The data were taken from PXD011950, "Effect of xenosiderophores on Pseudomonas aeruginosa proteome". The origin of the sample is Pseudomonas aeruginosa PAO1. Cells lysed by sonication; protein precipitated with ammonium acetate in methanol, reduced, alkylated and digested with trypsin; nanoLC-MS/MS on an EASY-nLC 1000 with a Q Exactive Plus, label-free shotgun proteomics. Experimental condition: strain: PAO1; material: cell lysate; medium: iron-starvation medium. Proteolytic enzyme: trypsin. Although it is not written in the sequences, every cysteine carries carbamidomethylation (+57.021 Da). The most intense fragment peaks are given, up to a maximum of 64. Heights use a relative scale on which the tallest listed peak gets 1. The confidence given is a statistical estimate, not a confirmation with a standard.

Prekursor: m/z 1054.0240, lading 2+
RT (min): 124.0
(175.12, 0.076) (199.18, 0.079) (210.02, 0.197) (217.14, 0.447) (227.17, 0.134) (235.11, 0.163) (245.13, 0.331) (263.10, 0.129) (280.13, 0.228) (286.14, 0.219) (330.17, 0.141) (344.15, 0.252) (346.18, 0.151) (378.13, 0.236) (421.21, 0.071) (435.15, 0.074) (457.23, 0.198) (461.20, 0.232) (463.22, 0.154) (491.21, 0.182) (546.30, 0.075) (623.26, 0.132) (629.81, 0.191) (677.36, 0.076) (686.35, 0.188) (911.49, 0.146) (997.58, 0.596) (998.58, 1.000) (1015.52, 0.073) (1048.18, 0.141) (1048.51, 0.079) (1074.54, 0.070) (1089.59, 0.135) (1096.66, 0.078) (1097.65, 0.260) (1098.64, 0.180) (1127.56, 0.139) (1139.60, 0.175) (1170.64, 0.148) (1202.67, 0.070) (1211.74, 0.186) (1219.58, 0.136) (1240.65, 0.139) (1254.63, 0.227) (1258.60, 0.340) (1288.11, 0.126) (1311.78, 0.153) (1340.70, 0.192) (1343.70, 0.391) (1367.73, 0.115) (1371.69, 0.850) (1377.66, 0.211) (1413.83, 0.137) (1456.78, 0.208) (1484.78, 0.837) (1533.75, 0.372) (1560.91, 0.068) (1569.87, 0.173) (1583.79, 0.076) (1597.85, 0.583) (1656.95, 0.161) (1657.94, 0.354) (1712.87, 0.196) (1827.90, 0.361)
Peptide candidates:
#1 MLTDLGVERENILLDDFGG 99%
PTMs: none
Theoretical neutral mass: 2106.0303 Da
Matched intensity: 57%
Protein's organism: Pseudomonas aeruginosa
Neutral mass: 2106.033 Da
Stretches of unproven order: M1-L2, G6-V7, E8-R9, E10-N11, F17-G19
What each peak is:
1371.69 b12
1484.78 b13
1597.85 b14
217.14 a2
1343.70 a12
1533.75 y14
1827.90 b16
1258.60 b11
245.13 b2
344.15 internal LDD
378.13 internal DDF
461.20 b4
280.13 y3
286.14 internal DLG
1377.66 y12
1456.78 a13
457.23 internal LLDD
1712.87 b15
629.81 b11^2
686.35 b12^2
491.21 internal LDDF
235.11 internal DF-CO
346.18 b3
330.17 internal LTD
227.17 internal IL
623.26 y6
263.10 internal DF
199.18 internal IL-CO
435.15 internal DDFG
1015.52 b9